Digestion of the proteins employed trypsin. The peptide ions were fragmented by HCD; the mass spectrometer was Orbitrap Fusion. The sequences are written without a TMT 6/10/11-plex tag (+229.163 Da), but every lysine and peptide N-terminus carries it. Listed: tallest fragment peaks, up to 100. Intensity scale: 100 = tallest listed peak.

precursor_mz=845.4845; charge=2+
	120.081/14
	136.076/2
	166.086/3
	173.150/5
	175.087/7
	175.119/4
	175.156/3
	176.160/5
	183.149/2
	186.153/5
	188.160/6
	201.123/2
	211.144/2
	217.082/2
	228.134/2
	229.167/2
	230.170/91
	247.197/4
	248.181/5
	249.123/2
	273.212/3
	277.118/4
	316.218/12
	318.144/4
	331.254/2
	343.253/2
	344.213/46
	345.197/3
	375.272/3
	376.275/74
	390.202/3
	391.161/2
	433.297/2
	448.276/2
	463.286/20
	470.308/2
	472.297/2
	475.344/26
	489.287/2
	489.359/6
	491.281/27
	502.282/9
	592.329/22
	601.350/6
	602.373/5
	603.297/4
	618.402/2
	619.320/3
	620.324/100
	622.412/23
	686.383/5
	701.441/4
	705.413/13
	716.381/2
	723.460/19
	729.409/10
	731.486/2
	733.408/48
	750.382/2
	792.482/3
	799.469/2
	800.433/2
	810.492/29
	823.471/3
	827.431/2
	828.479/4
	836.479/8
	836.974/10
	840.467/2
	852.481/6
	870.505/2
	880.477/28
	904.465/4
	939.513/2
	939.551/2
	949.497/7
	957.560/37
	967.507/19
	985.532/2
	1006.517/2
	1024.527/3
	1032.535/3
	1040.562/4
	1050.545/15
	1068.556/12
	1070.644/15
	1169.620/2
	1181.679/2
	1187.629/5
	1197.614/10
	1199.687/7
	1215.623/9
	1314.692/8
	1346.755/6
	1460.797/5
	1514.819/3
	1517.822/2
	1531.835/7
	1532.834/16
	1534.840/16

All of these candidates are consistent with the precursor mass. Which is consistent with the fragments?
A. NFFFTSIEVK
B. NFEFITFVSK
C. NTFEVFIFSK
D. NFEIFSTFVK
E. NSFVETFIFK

The peptide is NFEIFSTFVK (D). b and y ion matches: 8 for A, 10 for B, 7 for C, 18 for D and 4 for E.

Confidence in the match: 99%
Peak labels:
120.081	immonium F
230.170	cleaved tag
249.123	int(TF)
277.118	int(FE)
316.218	a1
344.213	b1
376.275	y1
390.202	int(FEI)
463.286	a2
475.344	y2
491.281	b2
592.329	a3
603.297	b3-17
620.324	b3
622.412	y3
705.413	a4
716.381	b4-17
723.460	y4
733.408	b4
792.482	y5-18
810.492	y5
836.479	p-18^2+
836.974	p-17^2+
852.481	a5
880.477	b5
939.513	a6
939.551	y6-18
949.497	b6-18
957.560	y6
967.507	b6
1040.562	a7
1050.545	b7-18
1068.556	b7
1070.644	y7
1181.679	y8-18
1187.629	a8
1197.614	b8-18
1199.687	y8
1215.623	b8
1314.692	b9
1346.755	y9